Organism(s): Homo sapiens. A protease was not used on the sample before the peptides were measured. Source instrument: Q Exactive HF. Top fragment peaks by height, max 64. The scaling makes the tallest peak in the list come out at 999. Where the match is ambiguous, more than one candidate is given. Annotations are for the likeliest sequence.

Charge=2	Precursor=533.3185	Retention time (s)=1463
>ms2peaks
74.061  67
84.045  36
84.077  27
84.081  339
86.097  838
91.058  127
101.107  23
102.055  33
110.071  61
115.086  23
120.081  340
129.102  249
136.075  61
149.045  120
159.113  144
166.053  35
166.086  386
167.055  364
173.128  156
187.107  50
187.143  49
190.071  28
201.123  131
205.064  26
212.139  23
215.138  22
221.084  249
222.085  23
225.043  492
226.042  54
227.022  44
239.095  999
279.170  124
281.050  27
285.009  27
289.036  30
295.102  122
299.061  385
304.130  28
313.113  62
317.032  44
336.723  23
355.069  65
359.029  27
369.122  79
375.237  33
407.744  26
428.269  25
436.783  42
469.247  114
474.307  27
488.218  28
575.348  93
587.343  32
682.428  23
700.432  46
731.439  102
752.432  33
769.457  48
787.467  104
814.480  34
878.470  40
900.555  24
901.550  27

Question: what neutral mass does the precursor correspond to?
1064.622 Da, which is the difference m/z − 1.00728 multiplied by 2.

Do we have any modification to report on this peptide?
Negative.

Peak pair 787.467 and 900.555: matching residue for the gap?
Spacing 113.088 -> leucine or isoleucine (L/I), residue mass 113.084.

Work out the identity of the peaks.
{"y1": 166.09, "y2": 279.17, "b5": 587.34, "b6": 700.43, "b7": 787.47, "b8": 900.56, "b2-H2O": 212.14, "b6-H2O": 682.43, "b7-H2O": 769.46, "a1": 101.11, "Imm-T": 74.06, "Imm-Q-NH3": 84.05, "Imm-K-NH3": 84.08, "Imm-L/I": 86.10, "Imm-F": 120.08, "b8 13C": 901.55}

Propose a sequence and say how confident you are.
KTKQTISLF, high

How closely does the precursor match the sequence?
The m/z should be 533.3188 in theory, so the error is -0.5 ppm.

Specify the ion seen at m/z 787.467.
The identity of the m/z 787.467 peak is b7: the first 7 residues (KTKQTIS), charge 1+.

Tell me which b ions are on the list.
b5, b6, b7 and b8.